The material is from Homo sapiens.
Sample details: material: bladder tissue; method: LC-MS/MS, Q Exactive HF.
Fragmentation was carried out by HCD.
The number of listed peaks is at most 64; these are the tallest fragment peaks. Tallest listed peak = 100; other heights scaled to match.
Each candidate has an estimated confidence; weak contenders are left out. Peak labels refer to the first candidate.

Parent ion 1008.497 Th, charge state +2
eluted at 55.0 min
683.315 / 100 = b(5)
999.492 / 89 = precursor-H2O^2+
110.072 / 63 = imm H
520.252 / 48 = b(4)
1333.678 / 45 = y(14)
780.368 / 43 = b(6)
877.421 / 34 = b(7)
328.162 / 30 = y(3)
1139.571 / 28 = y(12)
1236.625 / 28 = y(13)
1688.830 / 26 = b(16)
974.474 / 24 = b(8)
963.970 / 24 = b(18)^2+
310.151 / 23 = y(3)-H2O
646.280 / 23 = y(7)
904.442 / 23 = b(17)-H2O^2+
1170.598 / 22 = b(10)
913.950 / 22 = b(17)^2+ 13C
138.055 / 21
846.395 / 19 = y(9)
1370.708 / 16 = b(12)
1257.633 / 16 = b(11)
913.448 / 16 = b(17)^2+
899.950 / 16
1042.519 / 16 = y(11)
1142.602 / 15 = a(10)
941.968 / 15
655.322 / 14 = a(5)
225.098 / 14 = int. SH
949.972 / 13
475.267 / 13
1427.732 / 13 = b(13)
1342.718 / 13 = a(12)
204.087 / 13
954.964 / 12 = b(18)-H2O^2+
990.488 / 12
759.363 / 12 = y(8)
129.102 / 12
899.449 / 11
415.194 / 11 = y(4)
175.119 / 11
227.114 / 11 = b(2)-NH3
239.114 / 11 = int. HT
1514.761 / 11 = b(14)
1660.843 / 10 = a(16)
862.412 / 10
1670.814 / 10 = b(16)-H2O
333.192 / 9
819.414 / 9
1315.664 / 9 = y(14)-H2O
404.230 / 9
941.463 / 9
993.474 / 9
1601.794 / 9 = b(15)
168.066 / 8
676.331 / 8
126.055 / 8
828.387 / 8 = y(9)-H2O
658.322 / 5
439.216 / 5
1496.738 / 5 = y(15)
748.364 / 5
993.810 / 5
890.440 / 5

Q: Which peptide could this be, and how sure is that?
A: {"SRFEYPPPPVSLGSSSHTA": "99%"}

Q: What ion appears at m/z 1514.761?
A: The signal at m/z 1514.761 corresponds to b(14), namely the first 14 residues (SRFEYPPPPVSLGS), charge 1+.